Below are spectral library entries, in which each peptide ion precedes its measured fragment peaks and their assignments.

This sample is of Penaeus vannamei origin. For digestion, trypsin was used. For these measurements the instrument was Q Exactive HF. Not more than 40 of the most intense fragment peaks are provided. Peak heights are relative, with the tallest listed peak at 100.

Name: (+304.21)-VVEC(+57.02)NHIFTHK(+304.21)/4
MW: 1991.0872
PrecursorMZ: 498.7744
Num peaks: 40
102.055 12 imm. E
110.071 100 imm. H
133.043 11 imm. C(cam)
136.075 27
141.093 14
143.099 22
145.099 30
147.109 11
153.108 36
156.077 9
156.101 9
157.097 14
158.080 15
159.103 17
160.088 26
161.109 11
163.096 12
163.110 19
175.119 27
201.182 35
203.183 14
219.193 34
221.193 15
253.078 11
294.690 19 y2(2+)
305.209 32 cleaved tag
323.217 11
362.230 12
392.730 11
404.278 54 b1
418.296 10
451.314 81 y1
457.245 12
503.346 15 b2
506.279 14
508.263 12
522.260 18 b6(2+)
588.377 10 y2
647.396 12
836.491 11 y4
How sure: good

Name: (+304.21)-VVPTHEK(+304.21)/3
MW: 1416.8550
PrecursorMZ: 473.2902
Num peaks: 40
110.071 100 imm. H
139.087 6
141.093 21
147.110 20
153.107 16
157.097 5
159.104 15
163.111 5
175.119 5
195.088 6
201.182 8
203.183 24
205.190 7
219.087 6
219.192 9
221.194 18
263.154 6
271.668 5
285.665 20
305.208 13
314.175 17
330.183 5
344.180 8
356.209 7
365.539 5
386.212 5
404.278 14 b1
405.268 7
408.554 10
433.265 54
440.275 22
446.897 23
451.313 28 y1
485.932 5
503.349 9 b2
550.291 9
550.380 11
580.360 7 y2
659.870 8
769.360 11
How sure: good